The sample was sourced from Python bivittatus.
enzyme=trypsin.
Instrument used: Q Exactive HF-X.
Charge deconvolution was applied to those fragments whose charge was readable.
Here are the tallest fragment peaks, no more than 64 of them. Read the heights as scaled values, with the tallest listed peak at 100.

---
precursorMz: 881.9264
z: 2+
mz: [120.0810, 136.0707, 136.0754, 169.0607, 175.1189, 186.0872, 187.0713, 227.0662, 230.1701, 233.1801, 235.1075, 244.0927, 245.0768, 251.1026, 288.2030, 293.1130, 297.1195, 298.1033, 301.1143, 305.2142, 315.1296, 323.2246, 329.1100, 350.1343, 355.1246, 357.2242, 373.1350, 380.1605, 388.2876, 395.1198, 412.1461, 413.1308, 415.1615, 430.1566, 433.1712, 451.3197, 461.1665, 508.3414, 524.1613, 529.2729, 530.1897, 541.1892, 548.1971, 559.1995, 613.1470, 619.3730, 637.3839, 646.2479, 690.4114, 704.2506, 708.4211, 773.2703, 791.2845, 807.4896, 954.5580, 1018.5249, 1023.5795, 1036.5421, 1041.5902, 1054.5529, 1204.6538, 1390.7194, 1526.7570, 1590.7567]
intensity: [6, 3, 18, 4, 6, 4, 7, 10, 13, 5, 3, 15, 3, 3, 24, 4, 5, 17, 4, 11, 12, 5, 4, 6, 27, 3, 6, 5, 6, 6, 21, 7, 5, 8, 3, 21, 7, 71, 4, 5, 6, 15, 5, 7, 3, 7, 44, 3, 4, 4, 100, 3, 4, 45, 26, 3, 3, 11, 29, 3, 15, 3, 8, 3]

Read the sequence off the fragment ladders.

The precursor ion (m/z 881.9264, charge 2+) has a neutral mass of 1761.838 Da.

y series, read from the C-terminus, beginning at water plus a proton (19.018):
y1 451.3197: +432.3019 = K(+304.21)
y2 508.3414: +57.0217 = G
y3 637.3839: +129.0425 = E
y4 708.4211: +71.0372 = A
y5 807.4896: +99.0685 = V
y6 954.5580: +147.0684 = F
y7 1041.5902: +87.0322 = S
y8 1204.6538: +163.0636 = Y
y 1390.7194: +186.0656 = a gap that may be W, or A + D, or E + G (this step gives no order)
Last y ion to MH+: 372.13 = a gap that this step does not resolve

The b-ion series, read from the N-terminus, with a start of 1.007 (one proton):
b2 245.0768: +244.0695 = a gap that may be D + E, or M(+15.99) + P (this step gives no order)
b3 373.1350: +128.0582 = Q
b4 430.1566: +57.0216 = G
b5 559.1995: +129.0429 = E

Sequence with mass gaps: [gap 244.0695]QGEYSFVAEGK(tmtpro).

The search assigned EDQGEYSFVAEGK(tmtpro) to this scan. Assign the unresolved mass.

ED accounts for the 244.0695 gap (calc. 244.070).
The peptide's calculated mass is 1761.838 Da.

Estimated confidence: 0.99
Fragment assignments: 708.4211 y4 | 508.3414 y2 | 807.4896 y5 | 637.3839 y3 | 1041.5902 y7 | 355.1246 b3-H2O | 954.5580 y6 | 451.3197 y1 | 412.1461 b4-H2O | 136.0754 Imm-Y | 1204.6538 y8 | 244.0927 internal-DQ | 541.1892 b5-H2O | 315.1296 internal-QGE | 305.2142 intact tag | 227.0662 b2-H2O | 430.1566 b4 | 187.0713 internal-GE | 619.3730 y3-H2O | 559.1995 b5 | 413.1308 b4-NH3 | 120.0810 Imm-F | 373.1350 b3 | 350.1343 internal-GEY | 297.1195 internal-QGE-H2O | 186.0872 internal-QG | 301.1143 internal-DQG | 704.2506 b6-H2O | 791.2845 b7-H2O | 293.1130 internal-EY | 169.0607 internal-GE-H2O | 690.4114 y4-H2O | 1390.7194 y10 | 235.1075 internal-SF | 251.1026 internal-YS | 245.0768 b2 | 1023.5795 y7-H2O